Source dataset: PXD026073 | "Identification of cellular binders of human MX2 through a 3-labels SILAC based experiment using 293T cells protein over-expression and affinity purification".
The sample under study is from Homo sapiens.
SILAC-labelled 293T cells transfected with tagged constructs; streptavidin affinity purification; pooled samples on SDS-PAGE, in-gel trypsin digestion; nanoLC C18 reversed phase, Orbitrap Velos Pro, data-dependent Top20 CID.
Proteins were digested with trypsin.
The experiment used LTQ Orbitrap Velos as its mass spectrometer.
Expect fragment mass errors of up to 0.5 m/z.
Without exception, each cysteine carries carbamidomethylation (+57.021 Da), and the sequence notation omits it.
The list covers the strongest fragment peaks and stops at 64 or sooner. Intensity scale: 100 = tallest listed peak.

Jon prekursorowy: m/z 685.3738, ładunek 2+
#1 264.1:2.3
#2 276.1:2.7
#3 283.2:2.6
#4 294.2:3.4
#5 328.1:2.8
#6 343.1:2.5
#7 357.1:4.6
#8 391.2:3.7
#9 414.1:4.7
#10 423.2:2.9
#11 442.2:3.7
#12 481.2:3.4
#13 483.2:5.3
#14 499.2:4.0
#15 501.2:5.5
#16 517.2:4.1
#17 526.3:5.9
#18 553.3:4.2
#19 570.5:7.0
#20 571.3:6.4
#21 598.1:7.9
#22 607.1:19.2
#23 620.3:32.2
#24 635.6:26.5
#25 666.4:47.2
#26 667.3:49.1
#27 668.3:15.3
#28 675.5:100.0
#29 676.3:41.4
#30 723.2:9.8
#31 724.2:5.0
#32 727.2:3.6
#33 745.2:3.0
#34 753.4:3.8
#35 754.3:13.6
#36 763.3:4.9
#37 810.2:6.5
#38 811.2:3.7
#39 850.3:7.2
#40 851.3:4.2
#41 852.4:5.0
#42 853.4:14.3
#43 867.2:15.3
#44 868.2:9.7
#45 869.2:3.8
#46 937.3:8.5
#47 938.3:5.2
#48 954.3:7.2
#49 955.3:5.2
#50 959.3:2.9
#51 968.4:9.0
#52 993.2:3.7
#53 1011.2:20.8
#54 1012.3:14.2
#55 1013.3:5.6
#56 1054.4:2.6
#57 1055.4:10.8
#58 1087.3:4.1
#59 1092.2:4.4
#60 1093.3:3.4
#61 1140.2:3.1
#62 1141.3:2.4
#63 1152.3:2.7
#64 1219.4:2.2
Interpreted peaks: y2+ (283.2) | y4+ (526.3) | y6+ (754.3) | y7+ (853.4) | y8+ (968.4) | y9+ (1055.4) | y11++ (607.1) | y12++ (635.6) | b6+ (517.2) | b8+ (745.2) | b11+ (1087.3) | b12+ (1219.4) | b6-H2O+ (499.2) | b8-H2O+ (727.2)
Likeliest peptide: VGGTSDVEVNEK(+4.03)K(+4.03)
Posterior probability: 0.99
PTMs: a SILAC label on K12 and a SILAC label on K13; Formula: C56H88[2H]8N16O23; Theoretical neutral mass: 1368.7336 Da; Bonds covered: 10 of 12; Organism: Homo sapiens